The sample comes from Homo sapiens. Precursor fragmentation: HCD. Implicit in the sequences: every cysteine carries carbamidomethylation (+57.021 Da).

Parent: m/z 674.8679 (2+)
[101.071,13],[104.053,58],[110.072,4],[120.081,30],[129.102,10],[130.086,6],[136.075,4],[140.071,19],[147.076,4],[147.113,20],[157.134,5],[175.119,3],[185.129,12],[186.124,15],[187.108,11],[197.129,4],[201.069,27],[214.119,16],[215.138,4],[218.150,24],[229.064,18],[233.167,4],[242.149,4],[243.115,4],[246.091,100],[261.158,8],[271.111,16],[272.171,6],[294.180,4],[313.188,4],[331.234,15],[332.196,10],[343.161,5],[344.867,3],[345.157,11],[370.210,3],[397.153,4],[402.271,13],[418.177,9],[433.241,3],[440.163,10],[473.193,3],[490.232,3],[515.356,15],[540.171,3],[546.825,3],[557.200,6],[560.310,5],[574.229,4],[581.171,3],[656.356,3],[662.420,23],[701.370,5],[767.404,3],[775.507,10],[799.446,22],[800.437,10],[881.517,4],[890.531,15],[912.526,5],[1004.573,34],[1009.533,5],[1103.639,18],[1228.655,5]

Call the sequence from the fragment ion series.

The neutral mass is 1347.721 Da for the 2+ precursor at m/z 674.8679.

y ions, from the C-terminus, starting at water plus a proton (19.018):
y1 147.113: +128.095 = K
y2 218.150: +71.037 = A
y3 331.234: +113.084 = L/I
y4 402.271: +71.037 = A
y5 515.356: +113.085 = L/I
y6 662.420: +147.064 = F
y7 775.507: +113.087 = L/I
y8 890.531: +115.024 = D
y9 1004.573: +114.042 = N
y10 1103.639: +99.066 = V
Step from the final y ion to the whole peptide (MH+): 245.09 = a gap that fits M + N (order open)

The b series is read from the N-terminus and starts from a proton (1.007):
b2 246.091: +245.084 = a gap that fits M + N (order open)
b3 345.157: +99.066 = V
b5 574.229: +229.072 = a gap that fits D + N (order open)

That gives <245.084>VNDLFLALAK; these steps do not settle the rest. Leu and Ile weigh the same, so both are written L.

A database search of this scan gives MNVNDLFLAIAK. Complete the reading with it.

MN weighs 245.083, for the gap of 245.084.
Calculated mass 1347.722 Da; observed 1347.721 Da.

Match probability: 99%
Ion assignments:
M immonium: 104.053
F immonium: 120.081
y1-H2O: 129.102
y1-NH3: 130.086
y1: 147.113
LA-CO internal: 157.134
LA internal: 185.129
NV-CO internal: 186.124
NV internal: 214.119
y2: 218.150
b2-NH3: 229.064
LF-CO internal: 233.167
b2: 246.091
LF internal: 261.158
y3: 331.234
FLA internal: 332.196
NDL internal: 343.161
b3: 345.157
y4: 402.271
NDLF internal: 490.232
y5: 515.356
b5-NH3: 557.200
b5: 574.229
y6: 662.420
y7: 775.507
y8: 890.531
y9: 1004.573
y10: 1103.639